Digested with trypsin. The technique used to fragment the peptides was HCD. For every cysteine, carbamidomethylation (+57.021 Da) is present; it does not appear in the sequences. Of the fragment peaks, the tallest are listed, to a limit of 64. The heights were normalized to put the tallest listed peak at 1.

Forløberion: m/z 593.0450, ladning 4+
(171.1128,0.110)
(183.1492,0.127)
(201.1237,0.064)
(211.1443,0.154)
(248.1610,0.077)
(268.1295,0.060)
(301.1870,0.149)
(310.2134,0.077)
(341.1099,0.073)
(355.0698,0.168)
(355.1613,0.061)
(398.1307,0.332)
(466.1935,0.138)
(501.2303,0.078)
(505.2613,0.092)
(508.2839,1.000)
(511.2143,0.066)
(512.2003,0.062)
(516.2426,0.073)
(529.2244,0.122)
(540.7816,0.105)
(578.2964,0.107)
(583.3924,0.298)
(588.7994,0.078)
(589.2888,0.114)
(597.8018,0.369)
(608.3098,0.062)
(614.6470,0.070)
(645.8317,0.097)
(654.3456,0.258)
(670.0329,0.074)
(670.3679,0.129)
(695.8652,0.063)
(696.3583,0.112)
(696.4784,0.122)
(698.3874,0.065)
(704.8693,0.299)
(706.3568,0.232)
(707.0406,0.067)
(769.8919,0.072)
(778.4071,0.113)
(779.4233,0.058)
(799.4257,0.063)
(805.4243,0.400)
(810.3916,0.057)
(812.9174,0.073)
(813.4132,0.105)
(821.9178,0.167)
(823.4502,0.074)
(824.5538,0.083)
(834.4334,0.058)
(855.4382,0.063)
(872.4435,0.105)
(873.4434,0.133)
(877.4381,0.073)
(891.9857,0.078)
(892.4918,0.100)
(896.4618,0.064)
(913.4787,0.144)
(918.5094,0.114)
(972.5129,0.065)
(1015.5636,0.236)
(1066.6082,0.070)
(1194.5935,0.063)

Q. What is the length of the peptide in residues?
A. 22 amino acid residues.

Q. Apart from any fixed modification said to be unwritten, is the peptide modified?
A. Nope.

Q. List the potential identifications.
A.
1. EDNGLPTSFTLNAADRPANHTK (confidence 99%)

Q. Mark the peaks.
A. 248.1610 y2, 823.4502 y7, 505.2613 y9++, 540.7816 y10++, 1194.5935 y11, 597.8018 y11++, 654.3456 y12++, 704.8693 y13++, 778.4071 y14++, 821.9178 y15++, 872.4435 y16++, 529.2244 b5, 588.7994 y11-H2O++, 589.2888 y11-NH3++, 645.8317 y12-NH3++, 695.8652 y13-H2O++, 696.3583 y13-NH3++, 769.8919 y14-NH3++, 812.9174 y15-H2O++, 813.4132 y15-NH3++, 341.1099 b3-H2O, 398.1307 b4-H2O, 511.2143 b5-H2O, 512.2003 b5-NH3, 501.2303 a5